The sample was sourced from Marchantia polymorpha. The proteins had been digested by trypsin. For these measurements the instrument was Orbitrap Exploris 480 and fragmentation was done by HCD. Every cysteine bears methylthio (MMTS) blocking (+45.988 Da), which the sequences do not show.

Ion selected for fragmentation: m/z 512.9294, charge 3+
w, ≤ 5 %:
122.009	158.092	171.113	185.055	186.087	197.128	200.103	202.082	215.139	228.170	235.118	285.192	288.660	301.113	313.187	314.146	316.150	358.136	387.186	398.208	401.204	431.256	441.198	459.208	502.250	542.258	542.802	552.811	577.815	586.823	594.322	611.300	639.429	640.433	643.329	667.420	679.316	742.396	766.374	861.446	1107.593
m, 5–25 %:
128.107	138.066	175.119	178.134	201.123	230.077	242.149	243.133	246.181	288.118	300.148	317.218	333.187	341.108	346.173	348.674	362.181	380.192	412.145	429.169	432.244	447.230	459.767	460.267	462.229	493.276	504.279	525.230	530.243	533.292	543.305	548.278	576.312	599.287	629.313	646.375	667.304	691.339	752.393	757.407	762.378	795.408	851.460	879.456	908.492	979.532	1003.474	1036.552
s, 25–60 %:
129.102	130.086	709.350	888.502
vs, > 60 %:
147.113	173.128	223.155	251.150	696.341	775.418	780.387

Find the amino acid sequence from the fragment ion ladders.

Charge 3+ and m/z 512.9294 put the neutral mass of the precursor at 1535.766 Da.

y ions: C-terminus first, starting mass water plus a proton (19.018):
y1 175.119: +156.101 = R
y3 333.187: +158.068 = a gap that may be A + S, or G + T (this step gives no order)
y4 462.229: +129.042 = E
y5 599.287: +137.058 = H
y6 696.341: +97.054 = P
y7 795.408: +99.067 = V
y8 908.492: +113.084 = L/I
y9 979.532: +71.040 = A
y10 1036.552: +57.020 = G
y11 1107.593: +71.041 = A
How far from the last y ion to MH+? 429.18 = residues not identified by this step

The b series is read from the N-terminus and starts from a proton (1.007):
b2 201.123: +200.116 = a gap that may be L/I + S, or T + V (this step gives no order)
b3 316.150: +115.027 = D

The complement of y 1107.593 lies 114.04 from b 316.150: N

That gives (200.116 Da)DNAGALVPHE(158.068 Da)R; these steps do not settle the rest. Leu and Ile weigh the same, so both are written L.

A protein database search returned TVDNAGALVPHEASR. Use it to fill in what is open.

200.116 Da is TV, whose residues add up to 200.116.
158.068 Da is AS, whose residues add up to 158.069.
Whole peptide: calculated 1535.769 Da, measured 1535.766.

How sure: 0.99
Peak annotations: 158.092 is y1-17 | 173.128 is a2 | 175.119 is y1 | 200.103 is int. AGA | 201.123 is b2 | 242.149 is int. GAL | 288.118 is int. EAS | 300.148 is y5^2 | 301.113 is int. DNA | 313.187 is int. AGAL | 314.146 is int. NAGA | 316.150 is b3 | 333.187 is y3 | 348.674 is y6^2 | 358.136 is int. DNAG | 398.208 is y7^2 | 462.229 is y4 | 599.287 is y5 | 629.313 is b13-18^2 | 679.316 is y6-17 | 696.341 is y6 | 795.408 is y7 | 908.492 is y8 | 979.532 is y9 | 1036.552 is y10 | 1107.593 is y11
Probable second peptide in the scan: HLELTDAVK [z=2] - 147.113 is y1 | 246.181 is y2 | 251.150 is b2 | 317.218 is y3 | 380.192 is b3 | 432.244 is y4 | 493.276 is b4 | 533.292 is y5 | 594.322 is b5 | 646.375 is y6 | 709.350 is b6 | 775.418 is y7 | 780.387 is b7 | 879.456 is b8 | 888.502 is y8